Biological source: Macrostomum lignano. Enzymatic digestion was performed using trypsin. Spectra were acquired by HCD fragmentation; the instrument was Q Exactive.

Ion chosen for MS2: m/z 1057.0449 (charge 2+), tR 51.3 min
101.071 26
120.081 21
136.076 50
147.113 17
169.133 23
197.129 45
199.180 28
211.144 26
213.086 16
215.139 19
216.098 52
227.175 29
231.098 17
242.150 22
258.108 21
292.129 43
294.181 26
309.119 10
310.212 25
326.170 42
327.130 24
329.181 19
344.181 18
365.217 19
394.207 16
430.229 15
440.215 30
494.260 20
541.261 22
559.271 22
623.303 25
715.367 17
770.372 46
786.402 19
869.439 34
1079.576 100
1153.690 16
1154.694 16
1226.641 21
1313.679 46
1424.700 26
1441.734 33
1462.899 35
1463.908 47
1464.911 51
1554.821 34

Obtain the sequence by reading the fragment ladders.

The precursor at m/z 1057.0449, charge 2+, has a neutral mass of 2112.075 Da.

Stepping through the y ions from the C-terminus, beginning from water plus a proton (19.018):
y1 147.113: +128.095 = K
y2 294.181: +147.068 = F
y3 365.217: +71.036 = A
y4 494.260: +129.043 = E
y5 623.303: +129.043 = E
y6 770.372: +147.069 = F
y7 869.439: +99.067 = V
y9 1079.576: +210.137 = a gap consistent with L/I + P
y10 1226.641: +147.065 = F
y11 1313.679: +87.038 = S
y12 1441.734: +128.055 = Q
y13 1554.821: +113.087 = L/I
From the last y ion to the whole peptide (MH+): 558.26 = a gap of unknown composition

Start at 1.007 (a proton) and follow the b series from the N-terminus:
b2 215.139: +214.132 = a gap consistent with L/I + T
b3 344.181: +129.042 = E
b5 559.271: +215.090 = a gap consistent with N + T, or Q + S

That gives (214.132 Da)E(215.090 Da)LQSF(210.137 Da)VFEEAFK; these steps do not settle the rest. Read L as L or I.

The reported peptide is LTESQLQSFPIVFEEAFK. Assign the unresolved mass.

214.132: LT, 214.132 by calculation
215.090: SQ, 215.091 by calculation
210.137: PI, 210.137 by calculation
The peptide's calculated mass is 2112.078 Da.

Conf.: 99%
Peaks accounted for:
| m/z | ion |
|---|---|
| 1079.576 | y9 |
| 216.098 | int(SQ) |
| 770.372 | y6 |
| 1313.679 | y11 |
| 197.129 | b2-H2O |
| 326.170 | b3-H2O |
| 869.439 | y7 |
| 1554.821 | y13 |
| 1441.734 | y12 |
| 1424.700 | y12-NH3 |
| 211.144 | int(PI) |
| 101.071 | imm. Q |
| 294.181 | y2 |
| 310.212 | int(PIV) |
| 623.303 | y5 |
| 242.150 | int(QL) |
| 559.271 | b5 |
| 541.261 | b5-H2O |
| 120.081 | imm. F |
| 1226.641 | y10 |
| 494.260 | y4 |
| 215.139 | b2 |
| 329.181 | int(SQL) |
| 365.217 | y3 |
| 344.181 | b3 |
| 231.098 | int(TE) |
| 147.113 | y1 |
| 715.367 | int(PIVFEE) |
| 213.086 | int(TE-H2O) |